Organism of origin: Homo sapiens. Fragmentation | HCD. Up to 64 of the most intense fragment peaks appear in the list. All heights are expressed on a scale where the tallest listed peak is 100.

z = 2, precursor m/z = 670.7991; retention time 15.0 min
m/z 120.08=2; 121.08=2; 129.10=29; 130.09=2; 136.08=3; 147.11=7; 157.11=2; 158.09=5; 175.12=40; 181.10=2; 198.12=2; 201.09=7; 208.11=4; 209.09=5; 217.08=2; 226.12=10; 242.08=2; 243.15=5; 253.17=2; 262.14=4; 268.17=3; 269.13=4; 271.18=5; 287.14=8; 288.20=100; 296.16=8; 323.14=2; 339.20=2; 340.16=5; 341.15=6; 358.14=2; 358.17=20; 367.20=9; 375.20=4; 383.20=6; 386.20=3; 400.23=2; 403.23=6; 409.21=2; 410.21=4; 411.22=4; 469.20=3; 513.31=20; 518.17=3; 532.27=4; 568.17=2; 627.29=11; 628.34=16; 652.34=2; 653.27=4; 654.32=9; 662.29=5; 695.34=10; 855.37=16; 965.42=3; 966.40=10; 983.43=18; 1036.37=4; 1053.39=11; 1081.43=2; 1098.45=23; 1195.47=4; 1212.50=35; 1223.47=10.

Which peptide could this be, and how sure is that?
1. KNDQC(+57.02)YEDIR (near certain, 99%)

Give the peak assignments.
mz,ion
136.08,imm(Y)
157.11,y1-H2O
158.09,y1-NH3
175.12,y1
226.12,b2-NH3
243.15,b2
271.18,y2-NH3
288.20,y2
340.16,b3-H2O
341.15,b3-NH3
358.14,internal NDQ
358.17,b3
386.20,y3-NH3
403.23,y3
469.20,b4-NH3
518.17,internal NDQC(+57.02)
532.27,y4
568.17,internal C(+57.02)YED
662.29,precursor-NH3²⁺
695.34,y5
855.37,y6
965.42,y7-H2O
966.40,y7-NH3
983.43,y7
1036.37,b8-NH3
1053.39,b8
1081.43,y8-NH3
1098.45,y8
1195.47,y9-NH3
1212.50,y9

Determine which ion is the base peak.
m/z 288.20, ion y2, the last 2 residues (IR), charge 1+.

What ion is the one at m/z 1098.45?
The peak at m/z 1098.45 belongs to y8, i.e. the last 8 residues (DQCYEDIR), charge 1+.

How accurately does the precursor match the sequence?
Using the theoretical m/z of 670.7986, one obtains an error of +0.7 ppm.

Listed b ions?
b2, b3 and b8.